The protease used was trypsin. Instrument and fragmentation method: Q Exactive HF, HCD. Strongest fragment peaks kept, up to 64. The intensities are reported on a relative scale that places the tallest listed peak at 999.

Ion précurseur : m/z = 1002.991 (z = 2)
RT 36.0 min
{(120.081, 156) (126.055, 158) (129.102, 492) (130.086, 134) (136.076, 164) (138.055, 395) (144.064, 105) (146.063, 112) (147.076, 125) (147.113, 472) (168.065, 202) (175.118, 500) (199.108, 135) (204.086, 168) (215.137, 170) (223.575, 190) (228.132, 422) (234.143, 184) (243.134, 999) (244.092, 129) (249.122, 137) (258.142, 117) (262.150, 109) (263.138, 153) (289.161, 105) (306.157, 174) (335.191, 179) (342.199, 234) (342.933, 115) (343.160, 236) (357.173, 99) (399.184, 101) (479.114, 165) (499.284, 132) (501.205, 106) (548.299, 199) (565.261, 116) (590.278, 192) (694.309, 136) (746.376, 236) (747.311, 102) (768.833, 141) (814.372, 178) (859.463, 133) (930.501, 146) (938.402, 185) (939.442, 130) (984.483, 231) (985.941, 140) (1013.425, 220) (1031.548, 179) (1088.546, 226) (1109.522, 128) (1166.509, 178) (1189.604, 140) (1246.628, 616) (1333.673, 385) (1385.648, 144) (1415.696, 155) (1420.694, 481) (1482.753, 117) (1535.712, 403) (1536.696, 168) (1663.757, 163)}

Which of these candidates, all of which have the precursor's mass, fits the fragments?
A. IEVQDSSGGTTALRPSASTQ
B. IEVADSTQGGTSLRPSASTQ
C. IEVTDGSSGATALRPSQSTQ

A

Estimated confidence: 0.99
Fragment matches:
147.076	y1
215.137	a2
243.134	b2
342.199	b3
343.160	int VQD
357.173	int EVQ
590.278	y6
746.376	y7
859.463	y8
930.501	y9
1031.548	y10
1189.604	y12
1246.628	y13
1333.673	y14
1415.696	b14
1420.694	y15
1535.712	y16
1663.757	y17